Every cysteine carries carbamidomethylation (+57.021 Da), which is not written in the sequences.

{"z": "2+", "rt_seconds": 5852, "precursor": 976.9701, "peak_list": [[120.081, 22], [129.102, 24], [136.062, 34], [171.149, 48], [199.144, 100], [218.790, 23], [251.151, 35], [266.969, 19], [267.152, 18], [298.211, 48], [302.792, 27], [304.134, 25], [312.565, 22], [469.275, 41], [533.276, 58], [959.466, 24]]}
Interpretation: VVVVGM(ox)VDDPETYPM(ox)AAK
Est. probability: 0.60
What each peak is: b2 199.144 | y5 533.276 | a2 171.149 | b3 298.211 | y5-CH4SO 469.275 | internal VGM(ox) 304.134 | y1-H2O 129.102

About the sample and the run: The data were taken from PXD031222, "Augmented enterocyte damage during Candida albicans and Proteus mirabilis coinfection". Species listed for the study: Candida albicans and Proteus mirabilis HI4320. Experimental condition: strain: HI4320; medium: KBM cell culture medium; treatment: none (unconditioned medium); time: 5 h. Proteins were proteolysed with trypsin. Instrument used: Q Exactive HF.